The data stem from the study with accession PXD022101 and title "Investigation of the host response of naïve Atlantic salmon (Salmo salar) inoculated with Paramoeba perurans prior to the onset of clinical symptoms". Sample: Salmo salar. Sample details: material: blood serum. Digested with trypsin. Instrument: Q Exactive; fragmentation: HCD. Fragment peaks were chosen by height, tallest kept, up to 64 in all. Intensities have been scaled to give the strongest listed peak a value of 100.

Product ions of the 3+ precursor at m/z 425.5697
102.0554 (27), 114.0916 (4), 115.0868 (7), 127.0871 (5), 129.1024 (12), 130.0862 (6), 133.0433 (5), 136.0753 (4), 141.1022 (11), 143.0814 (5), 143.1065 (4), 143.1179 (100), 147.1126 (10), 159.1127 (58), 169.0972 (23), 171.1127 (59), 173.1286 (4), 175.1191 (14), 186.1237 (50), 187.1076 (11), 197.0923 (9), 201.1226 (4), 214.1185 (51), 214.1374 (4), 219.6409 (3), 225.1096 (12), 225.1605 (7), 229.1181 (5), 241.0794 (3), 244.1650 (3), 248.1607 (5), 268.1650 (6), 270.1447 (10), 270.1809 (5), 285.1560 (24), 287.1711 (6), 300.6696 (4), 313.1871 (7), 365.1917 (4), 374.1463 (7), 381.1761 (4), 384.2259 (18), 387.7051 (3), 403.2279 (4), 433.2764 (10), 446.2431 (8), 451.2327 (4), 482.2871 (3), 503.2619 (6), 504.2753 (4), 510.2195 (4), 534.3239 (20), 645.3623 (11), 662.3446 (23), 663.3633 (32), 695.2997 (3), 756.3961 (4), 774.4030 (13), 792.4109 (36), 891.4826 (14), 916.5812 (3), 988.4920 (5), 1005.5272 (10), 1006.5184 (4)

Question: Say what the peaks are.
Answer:
102.0554 imm. E
129.1024 y1-H2O+
130.0862 y1-NH3+
143.1179 a2+
147.1126 y1+
171.1127 b2+
186.1237 int VN-CO
201.1226 int VE-CO
214.1185 int VN
229.1181 int VE
248.1607 y2+
270.1809 b3+
285.1560 int AVN
287.1711 int TK(+57.02)
313.1871 int VNV
384.2259 b4+
387.7051 y6-H2O++
433.2764 y3+
446.2431 y7++
503.2619 y8++
534.3239 y4+
645.3623 y5-H2O+
663.3633 y5+
774.4030 y6-H2O+
792.4109 y6+
891.4826 y7+
988.4920 y8-NH3+
1005.5272 y8+

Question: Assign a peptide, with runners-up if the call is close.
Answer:
- VAVNVEETK(+57.02)TK (confidence 90%)

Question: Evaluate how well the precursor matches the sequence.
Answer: theoretical_mz=425.5699; error=-0.4 ppm.

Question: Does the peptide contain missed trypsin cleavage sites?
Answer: No.